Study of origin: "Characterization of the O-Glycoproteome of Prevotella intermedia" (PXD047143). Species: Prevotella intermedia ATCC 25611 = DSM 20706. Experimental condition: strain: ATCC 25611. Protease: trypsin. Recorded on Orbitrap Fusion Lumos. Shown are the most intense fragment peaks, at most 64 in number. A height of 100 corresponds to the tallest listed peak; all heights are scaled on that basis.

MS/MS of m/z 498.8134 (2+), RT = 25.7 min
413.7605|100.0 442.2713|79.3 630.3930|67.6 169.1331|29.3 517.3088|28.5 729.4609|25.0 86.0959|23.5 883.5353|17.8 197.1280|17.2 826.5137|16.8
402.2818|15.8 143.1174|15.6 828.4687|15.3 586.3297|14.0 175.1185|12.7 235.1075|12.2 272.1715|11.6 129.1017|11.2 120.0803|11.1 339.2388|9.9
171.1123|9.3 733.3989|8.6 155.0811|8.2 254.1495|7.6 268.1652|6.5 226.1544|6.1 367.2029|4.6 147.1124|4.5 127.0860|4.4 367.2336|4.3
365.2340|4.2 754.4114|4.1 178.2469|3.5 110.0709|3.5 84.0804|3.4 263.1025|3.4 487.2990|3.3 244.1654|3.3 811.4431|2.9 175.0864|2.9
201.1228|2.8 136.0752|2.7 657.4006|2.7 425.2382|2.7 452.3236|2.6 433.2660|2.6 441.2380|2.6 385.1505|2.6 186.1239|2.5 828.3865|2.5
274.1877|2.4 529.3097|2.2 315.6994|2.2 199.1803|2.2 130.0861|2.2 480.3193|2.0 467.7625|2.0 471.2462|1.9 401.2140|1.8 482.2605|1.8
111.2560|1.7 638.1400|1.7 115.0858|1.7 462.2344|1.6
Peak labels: {"175.1185": "y(1)", "274.1877": "y(2)", "402.2818": "y(3)", "517.3088": "y(4)", "630.3930": "y(5)", "315.6994": "y(5)++", "729.4609": "y(6)", "365.2340": "y(6)++", "826.5137": "y(7)", "413.7605": "y(7)++", "883.5353": "y(8)", "442.2713": "y(8)++", "171.1123": "b(2)", "268.1652": "b(3)", "367.2336": "b(4)", "480.3193": "b(5)", "433.2660": "y(8)-H2O++", "143.1174": "a(2)", "339.2388": "a(4)", "452.3236": "a(5)", "127.0860": "internal GP-CO", "155.0811": "internal GP", "169.1331": "internal PV-CO", "197.1280": "internal PV", "254.1495": "internal GPV", "425.2382": "internal PVLD", "84.0804": "imm K-NH3", "86.0959": "imm L/I"}
Likeliest peptide: LGPVLDKVR (prob. 99%)
Molecular formula: C45H81N13O12
Precursor mass error: -0.5 ppm
Explained intensity: 76%
Backbone bonds with an ion: 8 of 8
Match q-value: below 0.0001
Neutral mass: 995.612 Da